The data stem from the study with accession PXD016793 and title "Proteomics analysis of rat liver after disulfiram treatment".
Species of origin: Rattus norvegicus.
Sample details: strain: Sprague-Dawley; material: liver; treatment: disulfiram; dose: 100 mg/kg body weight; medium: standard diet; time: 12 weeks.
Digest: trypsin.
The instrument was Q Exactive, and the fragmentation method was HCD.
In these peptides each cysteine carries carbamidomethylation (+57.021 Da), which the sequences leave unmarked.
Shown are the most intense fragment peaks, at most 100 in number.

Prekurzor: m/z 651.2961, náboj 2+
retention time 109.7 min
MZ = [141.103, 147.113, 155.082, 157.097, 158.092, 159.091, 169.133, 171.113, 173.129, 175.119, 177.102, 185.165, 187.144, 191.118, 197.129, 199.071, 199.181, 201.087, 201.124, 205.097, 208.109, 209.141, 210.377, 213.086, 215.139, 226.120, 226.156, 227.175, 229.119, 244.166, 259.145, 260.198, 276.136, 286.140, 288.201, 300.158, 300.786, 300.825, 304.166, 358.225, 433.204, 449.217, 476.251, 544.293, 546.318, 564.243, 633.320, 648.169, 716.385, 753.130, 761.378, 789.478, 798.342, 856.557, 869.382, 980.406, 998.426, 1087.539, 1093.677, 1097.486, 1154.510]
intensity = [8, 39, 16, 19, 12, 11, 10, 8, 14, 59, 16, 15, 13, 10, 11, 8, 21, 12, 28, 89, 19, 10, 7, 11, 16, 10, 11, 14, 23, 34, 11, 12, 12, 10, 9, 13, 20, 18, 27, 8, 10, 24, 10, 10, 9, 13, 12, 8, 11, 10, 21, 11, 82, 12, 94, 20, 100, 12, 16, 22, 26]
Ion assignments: no ion series assigned
Putative peptide: unassigned
Measured neutral mass: 1300.578 Da